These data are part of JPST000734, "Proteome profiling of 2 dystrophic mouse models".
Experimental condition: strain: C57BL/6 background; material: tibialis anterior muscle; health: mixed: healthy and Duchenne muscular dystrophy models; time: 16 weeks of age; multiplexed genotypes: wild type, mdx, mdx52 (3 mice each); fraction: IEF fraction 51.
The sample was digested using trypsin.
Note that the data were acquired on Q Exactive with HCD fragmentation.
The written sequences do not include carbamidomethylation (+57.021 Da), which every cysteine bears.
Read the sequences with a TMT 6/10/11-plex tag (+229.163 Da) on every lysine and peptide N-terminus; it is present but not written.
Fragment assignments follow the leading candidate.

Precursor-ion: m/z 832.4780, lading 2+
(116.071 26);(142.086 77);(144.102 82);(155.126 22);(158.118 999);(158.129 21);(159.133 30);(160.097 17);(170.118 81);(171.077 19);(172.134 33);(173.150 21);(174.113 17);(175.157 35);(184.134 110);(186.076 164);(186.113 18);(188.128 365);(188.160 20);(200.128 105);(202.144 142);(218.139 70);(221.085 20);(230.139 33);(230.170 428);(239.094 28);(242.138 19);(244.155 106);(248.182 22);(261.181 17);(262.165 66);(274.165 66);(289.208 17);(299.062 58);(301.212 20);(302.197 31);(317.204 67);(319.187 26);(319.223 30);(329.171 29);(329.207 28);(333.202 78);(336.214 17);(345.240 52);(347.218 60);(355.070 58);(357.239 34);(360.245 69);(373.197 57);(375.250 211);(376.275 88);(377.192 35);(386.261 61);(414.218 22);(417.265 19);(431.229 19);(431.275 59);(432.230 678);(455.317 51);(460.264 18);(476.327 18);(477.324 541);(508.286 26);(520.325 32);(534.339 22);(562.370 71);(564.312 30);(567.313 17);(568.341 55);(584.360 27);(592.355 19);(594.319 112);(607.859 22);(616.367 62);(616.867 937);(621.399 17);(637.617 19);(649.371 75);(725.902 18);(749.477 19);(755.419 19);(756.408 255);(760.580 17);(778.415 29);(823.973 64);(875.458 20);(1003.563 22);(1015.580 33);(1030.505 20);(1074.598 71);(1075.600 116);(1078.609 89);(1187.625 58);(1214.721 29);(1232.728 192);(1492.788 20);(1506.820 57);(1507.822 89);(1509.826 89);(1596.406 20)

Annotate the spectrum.
- y1 +K, 376.275
- y2 +T, 477.324
- y3 +D, 592.355
- y4 +G, 649.371
- y5 +E, 778.415
- y6 2+ +K, 568.341
- y7 +P, 1232.728
- y7 2+, 616.867
- b1 +S, 317.204
- b2 +D, 432.230
- b5 +PKE, 1015.580
- b7 +GD, 1187.625
- b7 2+, 594.319
- y7-H2O, 1214.721
- y7-H2O 2+, 607.859
- b2-H2O, 414.218
- a1, 289.208
- precursor-NH3 2+, 823.973
- int PKE, 584.360
- int PKEGD, 756.408
- tag ion, 230.170

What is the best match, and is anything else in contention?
{"SDPKEGDTK": "near certain"}

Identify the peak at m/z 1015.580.
m/z 1015.580 corresponds to b5, i.e. the first 5 residues (SDPKE), charge 1+.